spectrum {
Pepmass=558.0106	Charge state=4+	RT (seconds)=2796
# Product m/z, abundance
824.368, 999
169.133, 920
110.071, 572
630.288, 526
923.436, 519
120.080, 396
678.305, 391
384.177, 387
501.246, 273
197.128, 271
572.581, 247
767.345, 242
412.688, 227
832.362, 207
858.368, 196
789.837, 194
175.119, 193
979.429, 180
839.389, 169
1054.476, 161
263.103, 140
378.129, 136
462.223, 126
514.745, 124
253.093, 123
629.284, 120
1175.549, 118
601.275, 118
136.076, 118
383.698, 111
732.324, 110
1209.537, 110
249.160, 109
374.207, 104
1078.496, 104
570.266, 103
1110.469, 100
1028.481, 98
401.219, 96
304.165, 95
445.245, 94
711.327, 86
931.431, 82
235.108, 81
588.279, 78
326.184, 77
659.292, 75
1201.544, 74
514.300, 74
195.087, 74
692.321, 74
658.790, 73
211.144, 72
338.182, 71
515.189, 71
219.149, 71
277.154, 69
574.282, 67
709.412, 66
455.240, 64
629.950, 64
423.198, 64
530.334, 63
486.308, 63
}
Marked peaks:
110.071: H immonium
120.080: F immonium
136.076: Y immonium
169.133: a(2)
175.119: y(1)
195.087: int(GH)
197.128: b(2)
235.108: int(DF-CO)
253.093: int(HD)
263.103: int(DF)
304.165: int(VFG)
326.184: b(6)++
338.182: y(2)
378.129: int(DFD)
383.698: b(7)++
384.177: y(5)++
401.219: b(4)
412.688: y(6)++
423.198: int(GLHD)
455.240: int(FGLH)
462.223: y(7)++
486.308: a(5)
501.246: y(3)
514.300: b(5)
514.745: b(9)++
515.189: int(HDFD)
572.581: y(13)+++
588.279: b(10)++
601.275: y(9)++
629.284: y(15)+++
630.288: y(4)
658.790: y(10)++
659.292: y(10)++ isotope
678.305: y(16)+++
711.327: y(17)+++
732.324: y(11)++
767.345: y(5)
789.837: y(12)++
824.368: y(6)
858.368: y(13)++
923.436: y(7)
1028.481: b(9)
1054.476: y(8)
1175.549: b(10)
1201.544: y(9)
Sequence: PVFGLHDFDFMVGHEYYR (0.99)
Monoisotopic mass: 2228.0149 Da
Error: -0.7 ppm
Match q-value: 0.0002
Order taken from the database: none

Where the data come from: The sample comes from Prevotella intermedia ATCC 25611 = DSM 20706. The sample: strain: ATCC 25611; medium: brain-heart infusion and tryptic soy broth with hemin, vitamin K and cysteine; time: 24 h growth. The proteins had been digested by trypsin. Acquisition was done on Orbitrap Fusion Lumos.